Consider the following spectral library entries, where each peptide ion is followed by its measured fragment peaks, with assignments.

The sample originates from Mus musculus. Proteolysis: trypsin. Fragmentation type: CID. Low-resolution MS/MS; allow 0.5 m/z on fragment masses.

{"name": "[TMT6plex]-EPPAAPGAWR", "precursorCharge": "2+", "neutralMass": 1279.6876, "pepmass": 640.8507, "ions": [[230.30,91],[248.28,27],[331.33,122,"a1"],[359.29,356,"b1"],[376.45,31],[413.35,32,"y8^2"],[456.25,31,"b2"],[461.76,171,"y9^2"],[526.24,36],[569.35,43,"y5-NH3"],[586.40,68,"y5"],[607.70,33],[608.93,153],[610.01,27],[619.47,64],[620.42,38],[624.43,41,"b4"],[626.12,69],[628.14,49],[632.07,167,"parent-H2O^2"],[634.96,40],[657.48,51,"y6"],[659.51,27],[695.49,124,"b5"],[728.48,36,"y7"],[753.24,29],[825.46,78,"y8"],[836.92,39],[873.86,28],[882.05,42],[883.22,40],[904.58,27,"y9-H2O"],[920.55,60,"b8"],[922.52,999,"y9"],[923.50,64,"y9+i"],[1051.66,59],[1106.65,71,"b9"],[1124.68,33],[1125.67,92],[1126.60,48]]}
Certainty: secure, 99%

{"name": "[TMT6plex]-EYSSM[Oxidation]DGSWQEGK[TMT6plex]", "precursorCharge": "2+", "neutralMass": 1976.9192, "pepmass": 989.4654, "ions": [[359.26,20],[376.20,23,"y1"],[433.49,39,"y2"],[784.52,18],[843.29,27],[876.51,23,"y5"],[879.91,24],[881.46,16],[885.44,15],[894.40,62],[907.24,21],[925.57,31],[927.43,17],[928.98,18],[935.98,26],[939.60,36],[946.62,45,"y6-NH3"],[948.54,59],[954.32,20],[956.66,30],[957.55,999],[958.51,136,"b6"],[959.33,25,"b6+i"],[960.21,20],[961.59,15],[967.11,27],[968.15,63],[971.56,114],[972.47,36],[973.22,18],[980.66,27,"parent-H2O^2"],[1010.50,15],[1020.61,154,"y7"],[1135.78,16],[1456.76,23,"y11"],[1481.84,17],[1545.67,15,"b11"],[1684.87,16],[1823.13,15],[1824.00,17]]}
Certainty: secure, 99%

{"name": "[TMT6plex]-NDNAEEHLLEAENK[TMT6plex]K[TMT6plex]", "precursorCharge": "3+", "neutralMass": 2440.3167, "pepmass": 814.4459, "ions": [[424.32,85,"y3^2"],[459.23,106,"b2"],[520.35,200,"b7^2"],[524.32,120,"y5^2"],[576.79,137,"b8^2"],[645.43,84,"y7^2"],[664.30,109],[682.35,88],[697.59,116],[702.23,97,"y8^2"],[750.46,96],[753.58,90],[760.66,139],[762.81,141],[770.49,233,"y9^2"],[771.38,113],[773.56,162,"b5"],[778.41,226],[781.46,156],[782.56,489],[793.11,250],[796.48,999],[797.60,262],[799.83,107],[802.58,88],[805.67,209],[808.57,93,"parent-H2O^3"],[847.69,94,"y3"],[902.45,121,"b6"],[976.64,99,"y4"],[992.13,294,"y13^2"],[1033.67,148,"b14^2"],[1047.81,95,"y5"],[1106.72,138],[1134.49,108,"b8-H2O"],[1135.36,227],[1142.37,178],[1143.57,455],[1144.20,255],[1176.84,91,"y6"]]}
Certainty: secure, 99%

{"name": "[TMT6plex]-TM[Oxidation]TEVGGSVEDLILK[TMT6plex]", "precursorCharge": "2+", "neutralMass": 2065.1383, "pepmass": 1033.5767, "ions": [[376.30,31,"y1"],[489.43,39,"y2"],[602.54,22,"y3"],[644.37,20],[708.52,23,"b4"],[715.62,85,"y4"],[755.54,56],[807.53,24,"b5"],[830.60,22,"y5"],[864.16,19],[944.54,19],[959.62,20,"y6"],[969.66,29],[971.49,19],[973.42,18],[979.62,31],[989.56,46],[990.60,38],[992.69,86],[997.63,46],[998.55,20],[1001.00,28],[1001.69,999],[1002.72,61],[1003.61,25],[1005.77,25],[1011.93,52],[1015.61,140],[1016.68,45],[1024.63,42,"parent-H2O^2"],[1202.81,24,"y9"],[1259.88,66,"y10"],[1287.74,47],[1351.74,52,"b11"],[1358.95,40,"y11"],[1513.86,29],[1577.94,34,"b13"],[1588.99,18,"y13"],[1690.98,35,"b14"],[1911.28,23]]}
Certainty: secure, 99%